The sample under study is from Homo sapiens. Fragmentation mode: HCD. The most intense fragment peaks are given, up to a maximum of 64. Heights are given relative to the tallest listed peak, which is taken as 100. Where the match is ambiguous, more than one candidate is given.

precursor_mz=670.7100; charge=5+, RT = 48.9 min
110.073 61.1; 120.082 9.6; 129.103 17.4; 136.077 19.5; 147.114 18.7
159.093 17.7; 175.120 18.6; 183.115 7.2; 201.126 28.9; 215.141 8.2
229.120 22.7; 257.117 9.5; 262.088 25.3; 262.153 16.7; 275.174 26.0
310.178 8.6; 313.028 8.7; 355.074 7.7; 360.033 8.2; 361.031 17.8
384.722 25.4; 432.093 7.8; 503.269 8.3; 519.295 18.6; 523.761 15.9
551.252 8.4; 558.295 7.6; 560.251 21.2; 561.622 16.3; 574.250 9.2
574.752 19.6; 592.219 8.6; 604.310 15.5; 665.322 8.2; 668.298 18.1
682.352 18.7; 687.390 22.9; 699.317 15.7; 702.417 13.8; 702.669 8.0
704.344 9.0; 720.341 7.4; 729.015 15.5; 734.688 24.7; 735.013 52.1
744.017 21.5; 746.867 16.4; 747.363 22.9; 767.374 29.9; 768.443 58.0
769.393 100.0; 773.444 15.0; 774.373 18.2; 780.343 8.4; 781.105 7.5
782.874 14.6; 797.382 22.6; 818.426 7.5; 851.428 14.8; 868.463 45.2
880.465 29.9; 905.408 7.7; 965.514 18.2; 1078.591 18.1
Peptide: (+42.01)-VLWHC(+57.02)HLC(+57.02)PSSTEHASASANGHVSYSAVSR
Est. probability: 90%
Modified residues: acetylation on the N-terminus, carbamidomethylation on C5 and carbamidomethylation on C8
Elemental formula: C142H213N45O46S2
Mass error: -0.5 ppm
Explained intensity: 34%
Protein match: Poliovirus receptor (PVR, P15151)
Position in protein: 374-403
Taxon: Homo sapiens
Order not fixed by the main ion series: V1-C8, P9-A15, S16-G21, S26-V28
Annotation:
mz,ion
110.073,immonium H
136.077,immonium Y
159.093,immonium W
175.120,y1
262.153,y2
503.269,y9^2+
519.295,y5
665.322,y6-NH3
682.352,y6
720.341,b5-H2O
734.688,y22^3+
746.867,y15^2+
747.363,y15^2+ 13C
769.393,y7
851.428,y8-NH3
868.463,y8